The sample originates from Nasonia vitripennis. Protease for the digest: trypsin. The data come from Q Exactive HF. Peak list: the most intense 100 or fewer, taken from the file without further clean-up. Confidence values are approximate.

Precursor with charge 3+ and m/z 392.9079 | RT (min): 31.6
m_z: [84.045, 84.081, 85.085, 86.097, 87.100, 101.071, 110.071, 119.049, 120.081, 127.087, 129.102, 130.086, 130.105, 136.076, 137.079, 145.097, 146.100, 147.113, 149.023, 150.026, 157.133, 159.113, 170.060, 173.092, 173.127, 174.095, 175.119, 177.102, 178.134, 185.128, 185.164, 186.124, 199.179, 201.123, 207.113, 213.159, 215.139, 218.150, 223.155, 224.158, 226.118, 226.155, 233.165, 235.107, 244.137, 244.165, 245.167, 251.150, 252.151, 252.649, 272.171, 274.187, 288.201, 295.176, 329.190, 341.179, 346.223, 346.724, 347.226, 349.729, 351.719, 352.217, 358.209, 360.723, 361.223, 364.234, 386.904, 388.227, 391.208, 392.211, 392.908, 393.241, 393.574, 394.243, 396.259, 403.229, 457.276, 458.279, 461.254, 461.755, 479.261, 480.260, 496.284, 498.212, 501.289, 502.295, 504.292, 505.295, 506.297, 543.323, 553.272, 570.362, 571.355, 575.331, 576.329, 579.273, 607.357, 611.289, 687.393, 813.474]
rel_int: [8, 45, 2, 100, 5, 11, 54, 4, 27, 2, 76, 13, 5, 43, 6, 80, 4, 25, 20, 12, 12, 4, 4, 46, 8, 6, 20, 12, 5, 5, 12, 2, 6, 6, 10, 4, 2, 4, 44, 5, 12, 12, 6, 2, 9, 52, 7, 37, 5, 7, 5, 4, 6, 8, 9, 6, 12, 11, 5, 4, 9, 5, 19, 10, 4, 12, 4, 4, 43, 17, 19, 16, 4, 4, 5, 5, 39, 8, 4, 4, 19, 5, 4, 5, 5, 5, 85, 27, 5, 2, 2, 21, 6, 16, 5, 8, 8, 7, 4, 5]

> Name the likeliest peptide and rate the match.
HIIDKLVNPK - 99%

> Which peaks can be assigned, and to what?
147.11	y1
244.17	y2
358.21	y3
457.28	y4
570.36	y5
349.73	y6++
813.47	y7
251.15	b2
364.23	b3
479.26	b4
607.36	b5
360.72	b6++
129.10	y1-H2O
130.09	y1-NH3
226.16	y2-H2O
341.18	y3-NH3
346.22	b3-H2O
461.25	b4-H2O
295.18	b5-H2O++
351.72	b6-H2O++
223.16	a2
386.90	prec-H2O+++
392.91	prec+++
84.08	Imm-K-NH3
86.10	Imm-L/I
110.07	Imm-H
85.09	Imm-K-NH3 isotope
87.10	Imm-L/I isotope
130.11	y1-H2O isotope
224.16	a2 isotope
245.17	y2 isotope
252.15	b2 isotope
347.23	b3-H2O isotope
361.22	b6++ isotope
393.24	prec+++ isotope
393.57	prec+++ 2nd isotope
458.28	y4 isotope
480.26	b4 isotope